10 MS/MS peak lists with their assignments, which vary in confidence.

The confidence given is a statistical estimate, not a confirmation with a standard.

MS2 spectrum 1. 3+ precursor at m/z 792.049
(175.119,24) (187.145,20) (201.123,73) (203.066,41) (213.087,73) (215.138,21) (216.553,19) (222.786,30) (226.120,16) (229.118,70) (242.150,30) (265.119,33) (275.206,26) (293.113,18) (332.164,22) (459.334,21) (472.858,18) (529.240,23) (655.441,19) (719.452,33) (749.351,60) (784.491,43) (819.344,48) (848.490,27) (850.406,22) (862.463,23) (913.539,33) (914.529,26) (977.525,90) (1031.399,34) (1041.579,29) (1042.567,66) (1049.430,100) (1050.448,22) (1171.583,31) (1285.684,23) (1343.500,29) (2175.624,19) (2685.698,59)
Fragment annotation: none made
Call: no peptide assigned

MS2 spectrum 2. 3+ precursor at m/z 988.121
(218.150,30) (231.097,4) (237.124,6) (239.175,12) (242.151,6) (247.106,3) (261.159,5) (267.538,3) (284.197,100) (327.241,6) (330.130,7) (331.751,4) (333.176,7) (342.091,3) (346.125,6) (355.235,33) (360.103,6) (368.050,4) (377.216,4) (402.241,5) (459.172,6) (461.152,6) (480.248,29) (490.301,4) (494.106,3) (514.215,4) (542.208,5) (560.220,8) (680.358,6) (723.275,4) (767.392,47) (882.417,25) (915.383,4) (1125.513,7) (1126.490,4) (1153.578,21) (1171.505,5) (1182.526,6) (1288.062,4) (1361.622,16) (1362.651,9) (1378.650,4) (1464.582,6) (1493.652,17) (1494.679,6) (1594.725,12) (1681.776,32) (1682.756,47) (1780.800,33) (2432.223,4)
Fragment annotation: none made
Call: unknown

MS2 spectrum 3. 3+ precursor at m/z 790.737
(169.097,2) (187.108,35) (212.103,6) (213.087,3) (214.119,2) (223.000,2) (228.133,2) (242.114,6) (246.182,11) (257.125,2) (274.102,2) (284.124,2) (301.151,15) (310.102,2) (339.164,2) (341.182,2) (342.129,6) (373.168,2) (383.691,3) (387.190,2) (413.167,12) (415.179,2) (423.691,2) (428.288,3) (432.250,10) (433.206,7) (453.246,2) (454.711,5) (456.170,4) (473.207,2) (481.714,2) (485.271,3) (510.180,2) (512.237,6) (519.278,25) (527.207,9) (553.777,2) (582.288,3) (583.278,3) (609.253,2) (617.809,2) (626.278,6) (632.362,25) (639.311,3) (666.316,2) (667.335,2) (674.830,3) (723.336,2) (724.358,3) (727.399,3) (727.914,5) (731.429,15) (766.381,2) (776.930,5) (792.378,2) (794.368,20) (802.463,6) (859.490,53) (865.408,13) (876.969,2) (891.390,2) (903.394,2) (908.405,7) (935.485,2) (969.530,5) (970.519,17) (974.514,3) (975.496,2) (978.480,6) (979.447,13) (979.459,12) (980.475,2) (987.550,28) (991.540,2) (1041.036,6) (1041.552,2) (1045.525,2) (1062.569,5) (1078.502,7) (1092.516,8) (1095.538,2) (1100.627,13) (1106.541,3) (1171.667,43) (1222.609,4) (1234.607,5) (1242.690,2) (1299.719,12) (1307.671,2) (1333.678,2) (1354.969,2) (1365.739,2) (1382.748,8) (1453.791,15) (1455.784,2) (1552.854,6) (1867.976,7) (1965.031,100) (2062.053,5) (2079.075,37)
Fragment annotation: none made
Call: unknown

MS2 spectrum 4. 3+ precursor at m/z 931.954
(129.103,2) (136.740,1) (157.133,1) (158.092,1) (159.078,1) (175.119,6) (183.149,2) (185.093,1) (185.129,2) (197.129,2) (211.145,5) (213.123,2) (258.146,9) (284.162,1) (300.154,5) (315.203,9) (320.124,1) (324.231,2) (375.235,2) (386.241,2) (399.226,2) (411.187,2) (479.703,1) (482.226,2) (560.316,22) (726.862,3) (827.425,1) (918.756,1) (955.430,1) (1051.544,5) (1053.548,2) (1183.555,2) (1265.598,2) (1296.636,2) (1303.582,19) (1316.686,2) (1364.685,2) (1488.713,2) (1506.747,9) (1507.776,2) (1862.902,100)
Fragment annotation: none made
Call: unassigned

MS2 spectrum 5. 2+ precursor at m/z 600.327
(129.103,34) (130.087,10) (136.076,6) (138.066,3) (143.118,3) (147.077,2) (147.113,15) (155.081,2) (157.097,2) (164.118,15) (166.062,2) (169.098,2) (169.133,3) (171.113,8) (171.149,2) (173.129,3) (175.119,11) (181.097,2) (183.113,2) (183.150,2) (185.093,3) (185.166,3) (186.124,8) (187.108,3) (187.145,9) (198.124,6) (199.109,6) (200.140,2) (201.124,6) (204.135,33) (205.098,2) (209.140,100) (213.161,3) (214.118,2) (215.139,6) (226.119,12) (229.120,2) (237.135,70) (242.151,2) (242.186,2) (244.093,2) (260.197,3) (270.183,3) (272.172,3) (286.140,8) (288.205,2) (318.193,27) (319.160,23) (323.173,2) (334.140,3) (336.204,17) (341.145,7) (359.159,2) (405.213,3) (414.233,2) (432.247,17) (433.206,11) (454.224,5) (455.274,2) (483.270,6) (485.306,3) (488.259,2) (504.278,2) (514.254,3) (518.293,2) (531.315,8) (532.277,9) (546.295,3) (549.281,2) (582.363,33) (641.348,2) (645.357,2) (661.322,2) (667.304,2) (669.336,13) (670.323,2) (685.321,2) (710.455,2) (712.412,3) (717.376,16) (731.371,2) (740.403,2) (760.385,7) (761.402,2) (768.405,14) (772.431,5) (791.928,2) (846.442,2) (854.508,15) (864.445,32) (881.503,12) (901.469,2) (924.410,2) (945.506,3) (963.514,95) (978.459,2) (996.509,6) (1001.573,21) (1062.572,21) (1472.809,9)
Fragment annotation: none made
Call: unknown

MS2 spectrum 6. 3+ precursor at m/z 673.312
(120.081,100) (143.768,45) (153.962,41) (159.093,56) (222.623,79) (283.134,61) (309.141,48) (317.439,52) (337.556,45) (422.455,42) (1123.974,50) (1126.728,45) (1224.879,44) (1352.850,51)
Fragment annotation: none made
Call: no reliable match

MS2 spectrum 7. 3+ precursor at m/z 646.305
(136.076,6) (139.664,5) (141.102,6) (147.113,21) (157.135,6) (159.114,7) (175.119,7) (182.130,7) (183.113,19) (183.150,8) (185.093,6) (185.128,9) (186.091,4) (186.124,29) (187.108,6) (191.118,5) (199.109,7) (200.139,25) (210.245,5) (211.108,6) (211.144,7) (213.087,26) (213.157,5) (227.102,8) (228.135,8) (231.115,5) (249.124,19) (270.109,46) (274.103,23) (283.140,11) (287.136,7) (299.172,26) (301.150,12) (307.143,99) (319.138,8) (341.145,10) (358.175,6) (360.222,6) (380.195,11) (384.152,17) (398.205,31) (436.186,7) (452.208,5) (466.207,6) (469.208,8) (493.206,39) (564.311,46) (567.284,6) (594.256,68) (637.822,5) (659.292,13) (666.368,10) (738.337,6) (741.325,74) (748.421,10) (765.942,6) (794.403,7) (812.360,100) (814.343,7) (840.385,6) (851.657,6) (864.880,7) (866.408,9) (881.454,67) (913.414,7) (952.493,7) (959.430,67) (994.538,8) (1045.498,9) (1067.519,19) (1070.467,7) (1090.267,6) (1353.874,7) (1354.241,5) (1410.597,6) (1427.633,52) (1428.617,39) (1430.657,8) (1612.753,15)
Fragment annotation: none made
Call: not identified

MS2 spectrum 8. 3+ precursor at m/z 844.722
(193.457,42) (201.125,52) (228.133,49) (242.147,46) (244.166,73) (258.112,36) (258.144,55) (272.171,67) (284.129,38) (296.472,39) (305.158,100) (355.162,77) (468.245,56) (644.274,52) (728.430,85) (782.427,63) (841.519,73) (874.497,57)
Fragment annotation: none made
Call: no peptide assigned

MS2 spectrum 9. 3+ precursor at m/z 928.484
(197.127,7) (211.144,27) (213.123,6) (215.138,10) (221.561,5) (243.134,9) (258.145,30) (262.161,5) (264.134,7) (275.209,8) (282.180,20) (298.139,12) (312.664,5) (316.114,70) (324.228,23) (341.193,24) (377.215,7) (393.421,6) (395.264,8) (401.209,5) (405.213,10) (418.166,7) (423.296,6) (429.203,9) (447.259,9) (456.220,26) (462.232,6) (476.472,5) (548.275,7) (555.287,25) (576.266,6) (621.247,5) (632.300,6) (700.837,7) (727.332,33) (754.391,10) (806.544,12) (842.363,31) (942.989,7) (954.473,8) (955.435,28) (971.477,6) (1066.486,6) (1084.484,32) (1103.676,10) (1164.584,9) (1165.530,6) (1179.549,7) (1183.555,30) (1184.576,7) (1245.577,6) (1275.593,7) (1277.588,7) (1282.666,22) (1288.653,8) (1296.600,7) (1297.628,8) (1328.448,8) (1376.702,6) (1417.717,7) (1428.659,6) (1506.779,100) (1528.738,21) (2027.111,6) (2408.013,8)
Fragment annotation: none made
Call: none found

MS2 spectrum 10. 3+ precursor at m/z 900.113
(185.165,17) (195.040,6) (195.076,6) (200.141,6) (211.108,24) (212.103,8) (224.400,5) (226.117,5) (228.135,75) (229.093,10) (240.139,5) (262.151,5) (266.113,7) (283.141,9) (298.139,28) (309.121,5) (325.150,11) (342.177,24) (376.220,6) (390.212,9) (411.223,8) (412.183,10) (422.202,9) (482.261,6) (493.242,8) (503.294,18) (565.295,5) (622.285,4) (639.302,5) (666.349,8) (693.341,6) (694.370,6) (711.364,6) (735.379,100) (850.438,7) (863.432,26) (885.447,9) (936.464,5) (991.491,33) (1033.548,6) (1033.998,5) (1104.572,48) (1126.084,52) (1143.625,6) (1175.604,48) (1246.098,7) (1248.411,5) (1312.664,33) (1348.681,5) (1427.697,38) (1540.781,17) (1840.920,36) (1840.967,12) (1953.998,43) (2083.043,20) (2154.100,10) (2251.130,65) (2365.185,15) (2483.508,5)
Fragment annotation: none made
Call: none found

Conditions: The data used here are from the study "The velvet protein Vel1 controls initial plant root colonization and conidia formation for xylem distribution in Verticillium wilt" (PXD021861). Source organism: Verticillium dahliae JR2. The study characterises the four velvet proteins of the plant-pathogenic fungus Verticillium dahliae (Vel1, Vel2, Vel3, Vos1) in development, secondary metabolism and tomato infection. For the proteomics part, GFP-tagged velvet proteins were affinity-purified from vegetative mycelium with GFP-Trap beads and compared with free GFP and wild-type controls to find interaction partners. Proteolysis was carried out with trypsin. MS used: Q Exactive HF. Fragment m/z values are singly charged equivalents where a charge could be assigned, and as recorded otherwise.